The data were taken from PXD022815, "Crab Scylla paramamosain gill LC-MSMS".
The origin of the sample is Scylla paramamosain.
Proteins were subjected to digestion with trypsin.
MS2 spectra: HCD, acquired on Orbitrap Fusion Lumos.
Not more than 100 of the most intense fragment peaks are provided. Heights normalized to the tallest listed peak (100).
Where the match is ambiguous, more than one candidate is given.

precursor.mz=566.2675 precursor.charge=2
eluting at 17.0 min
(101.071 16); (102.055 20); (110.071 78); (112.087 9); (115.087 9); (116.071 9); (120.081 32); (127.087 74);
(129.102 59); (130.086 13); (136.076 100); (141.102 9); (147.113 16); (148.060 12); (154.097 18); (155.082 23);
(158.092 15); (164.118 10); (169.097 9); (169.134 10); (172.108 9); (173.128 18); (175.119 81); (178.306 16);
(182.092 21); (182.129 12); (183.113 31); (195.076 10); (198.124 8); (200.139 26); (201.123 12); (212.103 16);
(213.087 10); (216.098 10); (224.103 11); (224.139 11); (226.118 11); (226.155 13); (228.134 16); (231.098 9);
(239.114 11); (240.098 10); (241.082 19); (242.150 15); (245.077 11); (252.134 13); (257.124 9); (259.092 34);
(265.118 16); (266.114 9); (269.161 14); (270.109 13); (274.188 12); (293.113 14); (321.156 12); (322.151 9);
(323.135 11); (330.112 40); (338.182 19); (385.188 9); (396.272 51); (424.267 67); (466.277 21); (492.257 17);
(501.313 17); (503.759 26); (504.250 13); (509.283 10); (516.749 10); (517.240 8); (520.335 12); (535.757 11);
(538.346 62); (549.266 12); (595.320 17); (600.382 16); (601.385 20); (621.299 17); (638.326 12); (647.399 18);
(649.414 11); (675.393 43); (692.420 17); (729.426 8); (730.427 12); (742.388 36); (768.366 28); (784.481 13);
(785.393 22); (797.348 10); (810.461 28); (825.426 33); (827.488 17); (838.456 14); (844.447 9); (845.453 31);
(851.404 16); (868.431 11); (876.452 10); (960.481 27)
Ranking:
  QAM[Oxidation]FEK[Carbamyl]YR (prob. 0.90)
Modifications: oxidation on M3 and carbamylation on K6 | Chemical formula: C49H74N14O15S | Precursor mass error: +2.3 ppm | Matched intensity: 24% | Backbone bonds with an ion: 5 of 7 | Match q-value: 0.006 | Protein: Microtubule-actin cross-linking factor 1 (O3P69_011965, A0AAW0SK90) | Protein positions: 4355-4362 | Protein's organism: Scylla paramamosain | Precursor neutral mass: 1130.520 Da
What each peak is: 101.071: a1, 102.055: E immonium, 112.087: R-NH3 immonium, 120.081: F immonium, 136.076: Y immonium, 158.092: y1-NH3, 172.108: a2, 175.119: y1, 182.092: b2-H2O, 321.156: y2-NH3, 330.112: b3-NH3, 338.182: y2, 492.257: y3-NH3, 509.283: y3, 621.299: y4-NH3, 638.326: y4, 768.366: y5-NH3, 785.393: y5, 868.431: y6-CH4SO